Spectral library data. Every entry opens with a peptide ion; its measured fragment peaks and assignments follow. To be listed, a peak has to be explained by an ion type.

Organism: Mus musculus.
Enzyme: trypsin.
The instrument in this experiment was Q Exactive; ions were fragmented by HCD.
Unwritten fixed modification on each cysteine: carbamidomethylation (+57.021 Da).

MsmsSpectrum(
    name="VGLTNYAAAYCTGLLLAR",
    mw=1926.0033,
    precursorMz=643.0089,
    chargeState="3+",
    ms2=[
    (133.043,19,"imm. C(cam)"),
    (136.076,97,"imm. Y"),
    (157.097,5,"b2"),
    (175.119,23,"y1"),
    (207.113,9,"internal-YA-CO"),
    (214.118,4,"internal-AAA"),
    (216.098,8,"internal-TN"),
    (229.131,7,"y2-NH3"),
    (235.108,5,"internal-YA"),
    (246.156,17,"y2"),
    (270.181,4,"b3"),
    (272.160,9,"internal-GLT"),
    (278.113,7,"internal-NY"),
    (284.197,7,"internal-GLL"),
    (306.144,4,"internal-YAA"),
    (319.106,4,"internal-CTG"),
    (324.101,5,"internal-YC"),
    (342.214,7,"y3-NH3"),
    (349.151,6,"internal-NYA"),
    (359.240,31,"y3"),
    (379.160,6,"internal-TNY"),
    (420.187,4,"internal-NYAA"),
    (432.188,4,"internal-CTGL"),
    (468.247,4,"b5-NH3"),
    (472.324,54,"y4"),
    (485.273,6,"b5"),
    (585.408,24,"y5"),
    (631.308,7,"b6-NH3"),
    (648.337,9,"b6"),
    (702.347,6,"b7-NH3"),
    (719.374,9,"b7"),
    (743.478,100,"y7"),
    (772.401,4,"b8-H2O"),
    (773.387,10,"b8-NH3"),
    (790.410,14,"b8"),
    (843.436,9,"b9-H2O"),
    (844.425,14,"b9-NH3"),
    (861.447,21,"b9"),
    (903.508,61,"y8"),
    (1066.572,21,"y9"),
    (1137.609,7,"y10"),
    (1208.645,6,"y11")
]
)
How sure: confident, 99%